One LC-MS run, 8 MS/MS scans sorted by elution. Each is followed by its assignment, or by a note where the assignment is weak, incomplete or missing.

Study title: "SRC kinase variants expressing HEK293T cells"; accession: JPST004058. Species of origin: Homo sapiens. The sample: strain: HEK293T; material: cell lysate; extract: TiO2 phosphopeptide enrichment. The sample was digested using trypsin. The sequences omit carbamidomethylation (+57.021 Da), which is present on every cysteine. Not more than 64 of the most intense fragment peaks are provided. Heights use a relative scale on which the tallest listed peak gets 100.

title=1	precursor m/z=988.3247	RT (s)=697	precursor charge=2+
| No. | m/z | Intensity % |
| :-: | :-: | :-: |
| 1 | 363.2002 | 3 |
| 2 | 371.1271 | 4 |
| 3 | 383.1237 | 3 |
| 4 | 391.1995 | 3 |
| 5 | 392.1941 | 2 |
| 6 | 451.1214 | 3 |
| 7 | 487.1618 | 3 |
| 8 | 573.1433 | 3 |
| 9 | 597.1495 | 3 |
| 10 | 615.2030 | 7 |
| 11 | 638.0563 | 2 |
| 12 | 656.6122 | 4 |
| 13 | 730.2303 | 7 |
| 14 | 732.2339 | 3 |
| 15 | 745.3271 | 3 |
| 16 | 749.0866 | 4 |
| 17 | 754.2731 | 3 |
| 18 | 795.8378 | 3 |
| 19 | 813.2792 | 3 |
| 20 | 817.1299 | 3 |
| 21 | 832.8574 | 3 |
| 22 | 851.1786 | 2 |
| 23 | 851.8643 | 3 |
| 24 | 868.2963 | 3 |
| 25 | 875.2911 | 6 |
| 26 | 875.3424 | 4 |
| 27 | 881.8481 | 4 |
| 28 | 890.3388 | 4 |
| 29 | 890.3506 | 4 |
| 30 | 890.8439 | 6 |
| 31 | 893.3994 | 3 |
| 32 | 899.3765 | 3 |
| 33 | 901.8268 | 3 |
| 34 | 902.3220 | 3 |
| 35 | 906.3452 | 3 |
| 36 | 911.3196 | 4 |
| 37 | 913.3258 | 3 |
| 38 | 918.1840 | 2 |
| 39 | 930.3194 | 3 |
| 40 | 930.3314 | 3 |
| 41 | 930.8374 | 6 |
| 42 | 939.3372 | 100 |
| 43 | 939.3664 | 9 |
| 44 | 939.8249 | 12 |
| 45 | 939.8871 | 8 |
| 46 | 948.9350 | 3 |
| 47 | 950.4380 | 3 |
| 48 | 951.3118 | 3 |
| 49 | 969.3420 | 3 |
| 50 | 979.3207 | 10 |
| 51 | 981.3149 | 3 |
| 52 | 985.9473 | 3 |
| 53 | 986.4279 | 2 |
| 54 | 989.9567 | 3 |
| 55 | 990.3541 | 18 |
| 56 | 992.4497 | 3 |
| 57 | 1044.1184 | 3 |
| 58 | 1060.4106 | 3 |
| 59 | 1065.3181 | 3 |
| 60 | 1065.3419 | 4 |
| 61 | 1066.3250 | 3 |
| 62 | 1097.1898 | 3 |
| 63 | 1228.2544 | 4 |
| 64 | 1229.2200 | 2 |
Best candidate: KFDHESS[Phospho]PGT[Phospho]DEDKS[Phospho]G
P(correct): 0.55
Other candidates: KFDHES[Phospho]SPGT[Phospho]DEDKS[Phospho]G - 0.35; KFDHES[Phospho]S[Phospho]PGTDEDKS[Phospho]G - 0.05
Identified fragments for the first candidate: 363.2002 (a3+), 371.1271 (y3+), 391.1995 (b3+), 451.1214 (PGT[Phospho]D internal), 615.2030 (y5+), 730.2303 (y6+), 754.2731 (b13-H3PO4++), 813.2792 (y7-H3PO4+), 875.2911 (y15-H3PO4++), 901.8268 (b15-H3PO4++), 902.3220 (b15-H3PO4++ 13C), 911.3196 (b7+), 939.3372 (p-H3PO4++), 979.3207 (p-H2O++), 1065.3181 (y9+), 1066.3250 (y9+ 13C)

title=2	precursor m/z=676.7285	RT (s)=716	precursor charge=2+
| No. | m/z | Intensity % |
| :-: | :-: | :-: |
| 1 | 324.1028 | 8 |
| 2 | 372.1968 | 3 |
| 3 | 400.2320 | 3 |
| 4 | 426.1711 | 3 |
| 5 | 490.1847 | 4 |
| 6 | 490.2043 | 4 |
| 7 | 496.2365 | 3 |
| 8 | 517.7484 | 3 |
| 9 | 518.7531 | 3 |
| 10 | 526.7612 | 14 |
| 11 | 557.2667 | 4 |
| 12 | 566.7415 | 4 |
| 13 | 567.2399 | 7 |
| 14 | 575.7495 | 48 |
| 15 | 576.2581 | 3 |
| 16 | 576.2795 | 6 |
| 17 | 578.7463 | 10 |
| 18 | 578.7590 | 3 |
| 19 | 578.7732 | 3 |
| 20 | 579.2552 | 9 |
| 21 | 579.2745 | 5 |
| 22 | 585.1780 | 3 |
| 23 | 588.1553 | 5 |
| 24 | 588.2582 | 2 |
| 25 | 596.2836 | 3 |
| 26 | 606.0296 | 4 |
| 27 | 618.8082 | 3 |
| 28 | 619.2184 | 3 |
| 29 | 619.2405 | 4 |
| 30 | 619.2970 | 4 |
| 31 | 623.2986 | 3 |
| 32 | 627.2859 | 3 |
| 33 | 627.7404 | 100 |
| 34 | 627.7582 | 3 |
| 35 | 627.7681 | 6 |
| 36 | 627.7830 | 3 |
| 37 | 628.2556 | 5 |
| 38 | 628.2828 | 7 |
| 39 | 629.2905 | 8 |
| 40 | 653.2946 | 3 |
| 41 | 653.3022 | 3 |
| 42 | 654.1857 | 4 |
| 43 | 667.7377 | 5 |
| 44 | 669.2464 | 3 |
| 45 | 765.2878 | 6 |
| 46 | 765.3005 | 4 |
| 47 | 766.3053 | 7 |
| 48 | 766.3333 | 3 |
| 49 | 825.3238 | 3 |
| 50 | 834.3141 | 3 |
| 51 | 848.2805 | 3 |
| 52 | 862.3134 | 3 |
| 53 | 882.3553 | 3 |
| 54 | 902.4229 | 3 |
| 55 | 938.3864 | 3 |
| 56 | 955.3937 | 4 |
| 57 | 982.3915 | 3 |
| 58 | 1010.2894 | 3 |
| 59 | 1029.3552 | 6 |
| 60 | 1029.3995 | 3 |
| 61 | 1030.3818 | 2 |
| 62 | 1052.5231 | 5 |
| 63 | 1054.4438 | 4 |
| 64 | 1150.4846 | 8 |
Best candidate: no reliable match

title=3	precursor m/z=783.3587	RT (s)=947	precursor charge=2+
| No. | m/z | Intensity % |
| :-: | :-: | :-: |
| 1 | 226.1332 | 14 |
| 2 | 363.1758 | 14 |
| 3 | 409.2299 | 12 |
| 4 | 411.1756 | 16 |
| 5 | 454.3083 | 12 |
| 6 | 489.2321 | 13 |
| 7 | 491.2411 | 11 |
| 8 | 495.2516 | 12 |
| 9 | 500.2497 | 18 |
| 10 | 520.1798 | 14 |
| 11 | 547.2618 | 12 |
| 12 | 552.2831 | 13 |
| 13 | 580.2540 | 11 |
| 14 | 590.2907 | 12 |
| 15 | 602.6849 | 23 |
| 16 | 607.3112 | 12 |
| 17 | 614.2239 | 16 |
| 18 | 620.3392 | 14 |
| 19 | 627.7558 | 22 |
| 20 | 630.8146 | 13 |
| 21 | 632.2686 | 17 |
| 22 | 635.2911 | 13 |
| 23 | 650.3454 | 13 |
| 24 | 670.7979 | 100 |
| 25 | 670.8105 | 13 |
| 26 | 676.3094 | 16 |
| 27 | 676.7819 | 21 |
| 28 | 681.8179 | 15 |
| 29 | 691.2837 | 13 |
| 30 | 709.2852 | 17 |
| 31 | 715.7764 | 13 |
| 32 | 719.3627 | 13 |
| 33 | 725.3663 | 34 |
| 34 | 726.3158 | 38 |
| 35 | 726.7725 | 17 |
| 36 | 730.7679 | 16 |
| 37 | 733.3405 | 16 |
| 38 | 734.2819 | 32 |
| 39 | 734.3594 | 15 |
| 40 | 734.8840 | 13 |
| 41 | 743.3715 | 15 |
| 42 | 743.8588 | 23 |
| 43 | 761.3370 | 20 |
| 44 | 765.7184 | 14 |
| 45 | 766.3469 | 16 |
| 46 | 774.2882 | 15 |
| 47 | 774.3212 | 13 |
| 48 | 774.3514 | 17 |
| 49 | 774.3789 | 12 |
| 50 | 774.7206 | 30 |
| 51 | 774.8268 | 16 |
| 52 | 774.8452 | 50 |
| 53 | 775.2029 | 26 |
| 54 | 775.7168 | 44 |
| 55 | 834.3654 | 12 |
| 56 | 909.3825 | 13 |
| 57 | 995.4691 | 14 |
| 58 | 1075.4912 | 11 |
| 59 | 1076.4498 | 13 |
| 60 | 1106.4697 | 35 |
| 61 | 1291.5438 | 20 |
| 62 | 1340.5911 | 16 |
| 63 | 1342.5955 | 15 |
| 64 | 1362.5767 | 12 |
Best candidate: PQPHSSVVY[Phospho]SEAGK
P(correct): 0.98
Other candidates: -
Identified fragments: 363.1758 (QPH internal), 491.2411 (y5+), 547.2618 (b5+), 670.7979 (y12++), 726.3158 (y13-NH3++), 734.2819 (y6+), 734.3594 (p-H3PO4++), 774.3514 (p-H2O++), 774.8452 (p-NH3++), 1106.4697 (y10+), 1291.5438 (b11+), 1340.5911 (y12+), 1362.5767 (b12+)

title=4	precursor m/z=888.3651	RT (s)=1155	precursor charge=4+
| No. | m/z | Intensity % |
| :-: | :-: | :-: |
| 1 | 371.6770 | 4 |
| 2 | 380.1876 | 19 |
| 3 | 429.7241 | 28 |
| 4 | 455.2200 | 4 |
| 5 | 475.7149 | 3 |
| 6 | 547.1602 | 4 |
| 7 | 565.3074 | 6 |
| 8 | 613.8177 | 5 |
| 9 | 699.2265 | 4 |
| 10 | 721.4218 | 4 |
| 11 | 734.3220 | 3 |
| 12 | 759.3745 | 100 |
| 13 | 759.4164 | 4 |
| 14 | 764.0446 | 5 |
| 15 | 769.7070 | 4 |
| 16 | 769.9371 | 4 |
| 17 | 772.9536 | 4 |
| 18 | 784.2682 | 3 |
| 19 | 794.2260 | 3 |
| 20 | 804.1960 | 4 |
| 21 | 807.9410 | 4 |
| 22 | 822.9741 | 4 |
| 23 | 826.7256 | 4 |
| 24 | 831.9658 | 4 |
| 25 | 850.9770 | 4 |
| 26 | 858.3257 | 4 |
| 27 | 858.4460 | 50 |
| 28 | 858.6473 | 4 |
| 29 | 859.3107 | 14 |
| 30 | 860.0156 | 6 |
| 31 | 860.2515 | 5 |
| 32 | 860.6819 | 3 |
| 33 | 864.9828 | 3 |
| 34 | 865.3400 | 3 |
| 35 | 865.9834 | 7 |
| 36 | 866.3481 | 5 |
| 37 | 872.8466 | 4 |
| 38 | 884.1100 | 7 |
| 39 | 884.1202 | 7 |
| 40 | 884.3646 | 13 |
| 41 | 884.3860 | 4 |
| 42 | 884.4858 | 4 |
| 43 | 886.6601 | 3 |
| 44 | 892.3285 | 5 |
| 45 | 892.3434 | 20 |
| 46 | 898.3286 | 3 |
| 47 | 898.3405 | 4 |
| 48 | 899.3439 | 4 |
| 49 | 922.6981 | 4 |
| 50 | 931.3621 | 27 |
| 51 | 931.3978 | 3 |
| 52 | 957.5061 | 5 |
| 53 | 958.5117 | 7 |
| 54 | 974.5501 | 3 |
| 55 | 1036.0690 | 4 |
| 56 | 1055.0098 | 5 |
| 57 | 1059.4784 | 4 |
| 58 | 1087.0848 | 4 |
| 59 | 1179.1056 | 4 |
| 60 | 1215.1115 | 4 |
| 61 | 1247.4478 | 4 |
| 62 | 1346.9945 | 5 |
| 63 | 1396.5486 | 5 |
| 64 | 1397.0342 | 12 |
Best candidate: no peptide assigned

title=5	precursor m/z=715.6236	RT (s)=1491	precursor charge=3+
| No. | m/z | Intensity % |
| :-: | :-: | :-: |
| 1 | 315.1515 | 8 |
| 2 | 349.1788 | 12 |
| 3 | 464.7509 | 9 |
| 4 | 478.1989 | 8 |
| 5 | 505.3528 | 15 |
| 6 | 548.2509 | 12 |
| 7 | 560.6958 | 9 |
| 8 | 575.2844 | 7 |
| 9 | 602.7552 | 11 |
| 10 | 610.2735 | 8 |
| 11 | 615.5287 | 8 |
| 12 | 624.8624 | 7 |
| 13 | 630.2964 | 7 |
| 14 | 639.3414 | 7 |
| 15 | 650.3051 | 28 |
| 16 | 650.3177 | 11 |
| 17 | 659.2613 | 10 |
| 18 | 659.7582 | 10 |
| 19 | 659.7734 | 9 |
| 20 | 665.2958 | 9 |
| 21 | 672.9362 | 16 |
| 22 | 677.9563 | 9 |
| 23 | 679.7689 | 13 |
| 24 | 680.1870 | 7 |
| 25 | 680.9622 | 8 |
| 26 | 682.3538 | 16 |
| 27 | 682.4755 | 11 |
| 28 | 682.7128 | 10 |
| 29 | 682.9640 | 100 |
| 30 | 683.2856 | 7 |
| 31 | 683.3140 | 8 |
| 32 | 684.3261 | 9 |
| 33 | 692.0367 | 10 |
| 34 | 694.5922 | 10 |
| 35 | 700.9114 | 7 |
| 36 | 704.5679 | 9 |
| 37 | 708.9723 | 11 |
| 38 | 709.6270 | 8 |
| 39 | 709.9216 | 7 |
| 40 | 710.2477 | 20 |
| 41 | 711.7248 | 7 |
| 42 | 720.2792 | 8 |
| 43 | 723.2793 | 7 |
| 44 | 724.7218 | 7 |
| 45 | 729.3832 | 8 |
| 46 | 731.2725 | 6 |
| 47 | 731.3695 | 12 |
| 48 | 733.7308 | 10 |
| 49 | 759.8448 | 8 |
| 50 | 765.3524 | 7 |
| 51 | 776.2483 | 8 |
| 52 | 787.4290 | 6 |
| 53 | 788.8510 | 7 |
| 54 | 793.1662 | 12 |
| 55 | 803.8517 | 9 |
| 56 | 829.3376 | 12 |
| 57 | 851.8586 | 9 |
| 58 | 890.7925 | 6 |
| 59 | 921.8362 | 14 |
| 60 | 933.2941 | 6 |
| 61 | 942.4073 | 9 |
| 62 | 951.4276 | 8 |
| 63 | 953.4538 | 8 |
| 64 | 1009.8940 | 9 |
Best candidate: KFS[Phospho]KEEPVS[Phospho]S[Phospho]GPEEAVGK
P(correct): 0.40
Other candidates: -
Identified fragments: 560.6958 (y10++), 659.7582 (b11-H3PO4++), 682.9640 (p-H3PO4+++), 683.2856 (b5-NH3+), 709.6270 (p-H2O+++), 723.2793 (y13++), 729.3832 (y7+), 731.3695 (b6-H3PO4+), 829.3376 (b6+), 851.8586 (y15++), 921.8362 (b15++)

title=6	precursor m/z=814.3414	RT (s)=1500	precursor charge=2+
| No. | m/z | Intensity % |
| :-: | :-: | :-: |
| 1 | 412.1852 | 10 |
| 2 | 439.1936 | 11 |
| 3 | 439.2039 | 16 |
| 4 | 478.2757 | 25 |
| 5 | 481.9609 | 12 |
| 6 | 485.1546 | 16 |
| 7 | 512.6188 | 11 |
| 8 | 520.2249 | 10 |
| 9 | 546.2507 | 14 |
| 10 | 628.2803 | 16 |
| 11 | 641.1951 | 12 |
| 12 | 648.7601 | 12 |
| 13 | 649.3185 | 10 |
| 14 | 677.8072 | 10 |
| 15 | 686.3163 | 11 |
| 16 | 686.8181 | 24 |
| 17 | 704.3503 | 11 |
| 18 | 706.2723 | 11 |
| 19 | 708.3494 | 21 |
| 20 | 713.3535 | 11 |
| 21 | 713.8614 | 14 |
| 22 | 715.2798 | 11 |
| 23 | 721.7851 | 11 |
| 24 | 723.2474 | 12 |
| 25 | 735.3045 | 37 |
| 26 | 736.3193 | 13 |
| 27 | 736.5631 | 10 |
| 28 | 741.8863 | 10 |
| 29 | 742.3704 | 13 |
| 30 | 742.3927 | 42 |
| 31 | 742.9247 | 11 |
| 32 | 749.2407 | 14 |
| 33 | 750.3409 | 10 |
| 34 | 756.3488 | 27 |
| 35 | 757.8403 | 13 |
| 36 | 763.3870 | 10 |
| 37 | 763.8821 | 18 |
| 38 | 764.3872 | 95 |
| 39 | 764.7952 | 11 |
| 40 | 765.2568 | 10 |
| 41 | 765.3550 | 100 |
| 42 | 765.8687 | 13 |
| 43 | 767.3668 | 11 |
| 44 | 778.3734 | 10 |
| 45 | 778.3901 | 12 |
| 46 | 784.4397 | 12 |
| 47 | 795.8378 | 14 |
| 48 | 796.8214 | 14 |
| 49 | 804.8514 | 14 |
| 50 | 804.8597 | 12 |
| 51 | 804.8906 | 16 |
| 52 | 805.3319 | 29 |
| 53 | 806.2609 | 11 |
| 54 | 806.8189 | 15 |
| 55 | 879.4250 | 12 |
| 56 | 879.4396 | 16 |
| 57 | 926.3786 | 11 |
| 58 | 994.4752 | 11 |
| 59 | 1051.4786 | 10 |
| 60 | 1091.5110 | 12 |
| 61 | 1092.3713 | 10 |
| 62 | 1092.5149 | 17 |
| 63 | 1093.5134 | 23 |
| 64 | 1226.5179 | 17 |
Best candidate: TGPNS[Phospho]PDTANDGFVR
P(correct): 0.70
Other candidates: -
Identified fragments: 439.1936 (b5-H3PO4+), 478.2757 (y4+), 546.2507 (y10++), 686.3163 (y13-H3PO4++), 735.3045 (y13++), 749.2407 (b7+), 765.3550 (p-H3PO4++), 778.3901 (y7+), 805.3319 (p-H2O++), 879.4250 (y8+), 994.4752 (y9+), 1091.5110 (y10+)

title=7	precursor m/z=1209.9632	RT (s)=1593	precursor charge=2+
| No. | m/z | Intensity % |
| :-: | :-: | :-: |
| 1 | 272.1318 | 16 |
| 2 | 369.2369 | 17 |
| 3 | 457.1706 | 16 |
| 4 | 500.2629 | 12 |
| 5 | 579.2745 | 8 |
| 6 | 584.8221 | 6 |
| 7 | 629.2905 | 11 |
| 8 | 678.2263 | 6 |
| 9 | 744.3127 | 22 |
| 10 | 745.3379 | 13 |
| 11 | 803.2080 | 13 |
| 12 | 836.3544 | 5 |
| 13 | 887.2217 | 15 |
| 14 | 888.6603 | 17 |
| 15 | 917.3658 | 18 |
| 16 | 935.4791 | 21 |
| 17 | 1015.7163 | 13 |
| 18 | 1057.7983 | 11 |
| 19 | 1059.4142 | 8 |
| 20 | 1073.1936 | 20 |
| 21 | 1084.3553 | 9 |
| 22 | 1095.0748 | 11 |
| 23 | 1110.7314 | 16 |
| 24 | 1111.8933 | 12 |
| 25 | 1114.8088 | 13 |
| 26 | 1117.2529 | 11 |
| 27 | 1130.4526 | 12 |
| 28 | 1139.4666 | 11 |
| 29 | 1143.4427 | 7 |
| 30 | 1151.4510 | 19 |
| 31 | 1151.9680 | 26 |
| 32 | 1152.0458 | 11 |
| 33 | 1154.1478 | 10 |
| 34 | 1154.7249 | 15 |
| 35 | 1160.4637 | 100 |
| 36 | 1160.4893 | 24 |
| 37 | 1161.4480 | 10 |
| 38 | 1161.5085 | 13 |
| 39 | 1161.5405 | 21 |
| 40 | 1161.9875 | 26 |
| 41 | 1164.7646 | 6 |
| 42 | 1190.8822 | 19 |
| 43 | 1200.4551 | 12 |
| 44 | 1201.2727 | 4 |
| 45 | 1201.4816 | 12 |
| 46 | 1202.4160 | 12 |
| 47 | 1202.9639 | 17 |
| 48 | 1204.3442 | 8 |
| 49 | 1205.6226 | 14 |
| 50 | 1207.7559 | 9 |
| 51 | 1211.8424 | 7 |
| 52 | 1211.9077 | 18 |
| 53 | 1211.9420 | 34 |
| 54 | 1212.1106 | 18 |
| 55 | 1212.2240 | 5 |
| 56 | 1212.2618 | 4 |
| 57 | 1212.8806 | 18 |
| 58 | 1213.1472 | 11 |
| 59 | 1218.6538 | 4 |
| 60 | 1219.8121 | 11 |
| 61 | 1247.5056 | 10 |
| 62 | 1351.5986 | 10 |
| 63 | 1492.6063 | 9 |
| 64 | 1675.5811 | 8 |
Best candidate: RDDIEDGDSMISSATS[Phospho]DTGS[Phospho]AK as its M+1 isotope
P(correct): 0.25
Other candidates: RDDIEDGDSMISSATSDT[Phospho]GS[Phospho]AK as its M+1 isotope - 0.10; RDDIEDGDSMISSATS[Phospho]DT[Phospho]GSAK as its M+1 isotope - 0.05; RDDIEDGDSMISSAT[Phospho]S[Phospho]DTGSAK as its M+1 isotope - 0.05
Identified fragments for the first candidate: 272.1318 (b2+), 629.2905 (b5+), 744.3127 (b6+), 1084.3553 (y10+), 1160.4637 (p-H3PO4++), 1200.4551 (p-H2O++), 1247.5056 (b11+), 1492.6063 (b14+)

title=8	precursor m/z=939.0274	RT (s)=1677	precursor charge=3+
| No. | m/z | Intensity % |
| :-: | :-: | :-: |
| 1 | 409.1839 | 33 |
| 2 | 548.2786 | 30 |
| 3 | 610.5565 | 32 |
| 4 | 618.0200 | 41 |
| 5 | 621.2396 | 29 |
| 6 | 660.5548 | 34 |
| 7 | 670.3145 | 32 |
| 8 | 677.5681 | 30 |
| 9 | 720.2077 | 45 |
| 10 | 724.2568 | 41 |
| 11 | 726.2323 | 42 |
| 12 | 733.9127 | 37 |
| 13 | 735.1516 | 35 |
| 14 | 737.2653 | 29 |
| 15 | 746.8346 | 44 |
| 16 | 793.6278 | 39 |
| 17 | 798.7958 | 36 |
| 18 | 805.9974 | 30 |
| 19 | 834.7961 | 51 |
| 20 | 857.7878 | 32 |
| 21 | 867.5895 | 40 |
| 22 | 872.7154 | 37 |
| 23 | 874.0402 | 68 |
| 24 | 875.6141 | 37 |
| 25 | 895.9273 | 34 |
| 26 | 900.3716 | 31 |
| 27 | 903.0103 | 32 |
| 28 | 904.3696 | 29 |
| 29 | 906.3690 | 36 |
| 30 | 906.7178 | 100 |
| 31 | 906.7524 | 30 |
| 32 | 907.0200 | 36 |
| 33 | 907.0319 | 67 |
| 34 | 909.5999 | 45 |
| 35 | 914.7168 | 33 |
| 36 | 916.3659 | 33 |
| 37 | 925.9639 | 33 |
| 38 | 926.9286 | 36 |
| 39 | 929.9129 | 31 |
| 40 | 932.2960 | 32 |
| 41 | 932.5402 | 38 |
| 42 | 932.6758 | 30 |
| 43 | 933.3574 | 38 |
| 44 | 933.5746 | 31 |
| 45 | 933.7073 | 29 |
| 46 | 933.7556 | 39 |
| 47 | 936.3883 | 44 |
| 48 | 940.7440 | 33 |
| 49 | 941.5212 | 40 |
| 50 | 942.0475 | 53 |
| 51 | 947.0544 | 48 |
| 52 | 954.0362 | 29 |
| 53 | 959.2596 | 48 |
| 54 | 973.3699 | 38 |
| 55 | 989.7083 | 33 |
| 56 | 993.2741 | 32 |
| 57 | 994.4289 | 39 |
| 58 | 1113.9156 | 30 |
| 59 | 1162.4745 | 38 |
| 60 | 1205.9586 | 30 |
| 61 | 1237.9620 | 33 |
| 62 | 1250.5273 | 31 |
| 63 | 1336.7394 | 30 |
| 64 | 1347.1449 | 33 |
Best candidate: no peptide assigned